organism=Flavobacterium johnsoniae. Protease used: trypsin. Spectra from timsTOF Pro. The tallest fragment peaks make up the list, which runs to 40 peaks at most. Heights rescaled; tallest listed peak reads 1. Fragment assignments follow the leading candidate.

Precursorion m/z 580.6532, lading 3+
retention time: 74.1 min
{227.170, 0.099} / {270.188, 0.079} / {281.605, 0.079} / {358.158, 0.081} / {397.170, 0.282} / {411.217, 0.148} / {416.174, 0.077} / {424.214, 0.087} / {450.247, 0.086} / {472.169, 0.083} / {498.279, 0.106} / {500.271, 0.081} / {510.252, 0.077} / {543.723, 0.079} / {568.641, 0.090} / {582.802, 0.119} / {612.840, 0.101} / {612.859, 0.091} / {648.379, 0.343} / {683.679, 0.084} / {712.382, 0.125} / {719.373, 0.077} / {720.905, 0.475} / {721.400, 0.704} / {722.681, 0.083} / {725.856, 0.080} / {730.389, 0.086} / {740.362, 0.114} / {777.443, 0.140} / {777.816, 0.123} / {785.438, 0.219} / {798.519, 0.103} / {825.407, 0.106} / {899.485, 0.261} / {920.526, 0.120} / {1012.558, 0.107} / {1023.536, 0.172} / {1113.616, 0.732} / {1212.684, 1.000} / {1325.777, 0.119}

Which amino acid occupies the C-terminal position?
Arginine, i.e. R.

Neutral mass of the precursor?
Applying (m/z − 1.00728) × 3 yields 1738.938 Da.

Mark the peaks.
648.379 = y5, 785.438 = y6, 899.485 = y7, 450.247 = y7++, 1012.558 = y8, 1113.616 = y9, 1212.684 = y10, 1325.777 = y11, 720.905 = y12++, 777.443 = y13++, 498.279 = y8-NH3++, 712.382 = y12-NH3++, 397.170 = b4-H2O, 510.252 = b5-H2O

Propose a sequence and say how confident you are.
{"EGIDIVTINHFNVLR": "99%"}

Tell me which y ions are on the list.
y5, y6, y7, y8, y9, y10, y11, y12 and y13.

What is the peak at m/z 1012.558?
For m/z 1012.558, the assignment is y8: the last 8 residues (INHFNVLR), charge 1+.

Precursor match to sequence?
From the calculated m/z, 580.6528, an error of +0.7 ppm follows.